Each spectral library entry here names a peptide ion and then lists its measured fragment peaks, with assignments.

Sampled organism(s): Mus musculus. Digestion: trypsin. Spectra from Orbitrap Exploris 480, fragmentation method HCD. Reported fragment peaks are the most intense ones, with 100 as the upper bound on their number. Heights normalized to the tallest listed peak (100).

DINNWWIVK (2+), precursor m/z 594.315
- (110.072;8.7)
- (112.114;2.7)
- (120.081;25.8)
- (126.914;3.2)
- (129.102;20.6) [y1-H2O]
- (130.087;15.2) [y1-NH3]
- (133.043;4.5)
- (133.061;5.2)
- (136.076;10.3)
- (143.118;38.0)
- (147.113;30.9) [y1]
- (159.092;6.5) [immonium W]
- (171.113;11.4)
- (173.128;5.0)
- (183.113;3.8)
- (183.149;3.8)
- (187.107;13.8)
- (199.181;5.1)
- (201.104;2.1)
- (201.123;100.0) [a2]
- (204.134;9.3)
- (211.145;4.2)
- (215.103;3.6)
- (219.150;4.1)
- (220.528;3.1)
- (227.175;6.7)
- (229.093;4.4) [internal NN]
- (229.119;12.2) [b2]
- (246.180;13.8) [y2]
- (261.157;3.5)
- (275.172;6.4)
- (286.140;8.1)
- (302.137;3.2)
- (359.265;8.0) [y3]
- (394.128;4.1)
- (400.154;3.7)
- (415.168;6.5)
- (488.284;3.8)
- (512.257;3.2)
- (539.280;3.8)
- (545.346;8.0) [y4]
- (550.274;4.5)
- (586.316;3.9)
- (601.259;4.5)
- (686.347;4.0)
- (706.869;4.4)
- (731.425;6.2) [y5]
- (769.383;6.8)
- (770.373;5.4)
- (789.426;5.6)
- (791.391;5.8)
- (805.430;4.3)
- (826.369;3.6)
- (845.472;7.3) [y6]
- (867.444;4.5)
- (868.465;4.9)
- (942.484;4.4) [y7-NH3]
- (943.485;4.9) [y7-NH3 M+1]
- (959.504;26.5) [y7]
- (961.504;5.4)
- (980.538;5.0)
- (981.557;7.5)
- (1083.566;4.9)
P(correct): 99%

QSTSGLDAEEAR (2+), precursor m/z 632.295
- (110.071;9.7)
- (120.081;3.6)
- (129.102;12.5)
- (133.061;5.4)
- (143.081;2.8)
- (143.117;2.7) [internal GL-CO]
- (147.113;8.0)
- (157.133;4.0)
- (161.092;4.3) [internal ST-CO]
- (170.092;4.6)
- (171.077;10.2) [internal ST-H2O]
- (171.111;2.5) [internal GL]
- (173.092;4.5) [internal AE-CO]
- (175.119;16.9) [y1]
- (185.129;2.5)
- (188.103;11.5) [a2]
- (189.087;2.7) [internal ST]
- (197.127;4.3)
- (198.088;14.7) [b2-H2O]
- (199.071;5.1) [b2-NH3]
- (201.088;10.2) [internal AE]
- (204.097;2.6)
- (215.139;30.2)
- (216.098;16.4) [b2]
- (225.123;4.1)
- (228.098;2.7)
- (243.134;14.4)
- (245.077;4.4)
- (246.157;13.9) [y2]
- (251.149;3.3)
- (268.165;3.7)
- (281.124;3.3)
- (282.109;2.8)
- (288.143;2.6)
- (296.159;5.2)
- (299.134;4.6) [b3-H2O]
- (300.118;3.4) [b3-NH3]
- (314.171;2.6)
- (316.114;6.3) [internal DAE]
- (323.134;3.7)
- (351.129;3.5)
- (369.139;9.6)
- (375.196;8.3) [y3]
- (382.133;2.6)
- (387.152;2.5) [b4-NH3]
- (390.141;3.0)
- (408.147;3.0)
- (426.160;17.9)
- (444.173;6.6) [b5-NH3]
- (445.160;3.3) [internal DAEE]
- (460.238;4.8)
- (478.226;4.1)
- (493.224;2.5)
- (504.240;8.4) [y4]
- (556.274;3.0) [b6-H2O]
- (557.259;2.4) [b6-NH3]
- (558.256;4.1) [y5-NH3]
- (574.280;3.4) [b6]
- (575.279;65.1) [y5]
- (584.292;6.9)
- (601.334;3.5)
- (605.282;7.2)
- (605.775;6.0)
- (614.286;12.6)
- (622.779;4.4)
- (623.289;100.0) [prec-H2O++]
- (623.661;3.0)
- (665.300;2.8)
- (671.299;4.3) [b7-H2O]
- (687.318;2.8)
- (688.354;3.8)
- (690.305;63.1) [y6]
- (704.323;9.0)
- (705.320;10.6)
- (769.349;2.9)
- (775.349;2.5)
- (785.360;4.4)
- (800.404;2.5)
- (802.352;3.6)
- (803.386;21.9) [y7]
- (819.344;14.4)
- (820.348;19.6)
- (860.410;50.1) [y8]
- (876.412;4.0)
- (929.443;2.5)
- (930.385;2.8)
- (931.390;3.4)
- (947.443;38.2) [y9]
- (948.432;15.9)
- (949.392;17.4)
- (989.484;2.6)
- (1000.424;2.8) [b10-H2O]
- (1013.490;6.4)
- (1019.419;10.1)
- (1020.428;31.6)
- (1030.467;3.2)
- (1048.214;2.6)
- (1048.492;41.9) [y10]
- (1117.497;3.5)
- (1135.527;13.6) [y11]
P(correct): 99%